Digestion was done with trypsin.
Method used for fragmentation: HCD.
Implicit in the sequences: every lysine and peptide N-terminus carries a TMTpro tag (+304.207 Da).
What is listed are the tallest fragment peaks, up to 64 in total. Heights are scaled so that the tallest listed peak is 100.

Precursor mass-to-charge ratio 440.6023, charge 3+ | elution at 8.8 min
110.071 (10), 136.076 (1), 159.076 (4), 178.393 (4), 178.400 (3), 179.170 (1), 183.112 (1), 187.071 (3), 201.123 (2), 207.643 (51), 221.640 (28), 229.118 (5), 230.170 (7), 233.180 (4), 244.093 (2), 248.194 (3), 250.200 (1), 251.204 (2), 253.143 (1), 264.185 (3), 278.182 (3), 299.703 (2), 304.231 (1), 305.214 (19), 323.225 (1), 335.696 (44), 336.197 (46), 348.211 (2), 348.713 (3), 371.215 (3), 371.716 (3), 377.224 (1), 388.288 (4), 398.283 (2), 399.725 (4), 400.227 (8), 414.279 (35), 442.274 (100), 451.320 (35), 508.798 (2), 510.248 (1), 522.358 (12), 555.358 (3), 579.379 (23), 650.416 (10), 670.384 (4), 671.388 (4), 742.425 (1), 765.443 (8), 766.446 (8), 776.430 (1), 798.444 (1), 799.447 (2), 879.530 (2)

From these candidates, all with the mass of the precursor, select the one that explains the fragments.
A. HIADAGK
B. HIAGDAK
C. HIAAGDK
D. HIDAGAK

D. How many b and y ions match? 8 for A, 9 for B, 6 for C and 14 for D.

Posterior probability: 0.99
Peak identities:
- b1, 442.274
- b3++, 335.696
- a1, 414.279
- y1, 451.320
- b1++, 221.640
- y3, 579.379
- whole tag, 305.214
- y2, 522.358
- imm H, 110.071
- y4, 650.416
- y5, 765.443
- int(ID), 229.118
- b5++, 399.725
- b3, 670.384
- int(DA-CO), 159.076
- b4++, 371.215
- int(DA), 187.071
- b2, 555.358
- b2++, 278.182
- int(DAG), 244.093
- int(ID-CO), 201.123
- b5, 798.444